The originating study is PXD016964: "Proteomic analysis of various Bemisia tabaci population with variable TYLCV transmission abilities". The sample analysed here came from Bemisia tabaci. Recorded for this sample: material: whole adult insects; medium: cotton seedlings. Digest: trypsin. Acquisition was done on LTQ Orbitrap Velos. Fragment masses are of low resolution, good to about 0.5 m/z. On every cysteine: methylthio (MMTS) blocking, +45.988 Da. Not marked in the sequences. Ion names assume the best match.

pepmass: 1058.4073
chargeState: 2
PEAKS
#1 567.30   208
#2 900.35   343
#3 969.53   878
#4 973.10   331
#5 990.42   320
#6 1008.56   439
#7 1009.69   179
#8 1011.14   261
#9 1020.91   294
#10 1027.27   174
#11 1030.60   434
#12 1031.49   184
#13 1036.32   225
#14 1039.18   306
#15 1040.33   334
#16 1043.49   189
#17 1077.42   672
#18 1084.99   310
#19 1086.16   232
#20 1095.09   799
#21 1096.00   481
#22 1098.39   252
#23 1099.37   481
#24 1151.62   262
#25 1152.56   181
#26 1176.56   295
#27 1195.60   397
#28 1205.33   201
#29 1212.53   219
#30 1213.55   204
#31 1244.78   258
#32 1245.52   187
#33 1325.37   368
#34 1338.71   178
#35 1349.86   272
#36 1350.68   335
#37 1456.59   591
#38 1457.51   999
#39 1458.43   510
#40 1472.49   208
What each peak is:
567.30 → y5
990.42 → y9
1011.14 → a9
1039.18 → b9
1077.42 → y10
1176.56 → y11
1325.37 → y12
1472.49 → y13
Leading candidate: SGCNSCFCVSNPLVVACTK - fairly confident
Mods: only the fixed ones
Formula: C83H138N22O26S8
Calculated mass: 2114.7918 Da
Intensity explained: 19%
Organism: Bemisia tabaci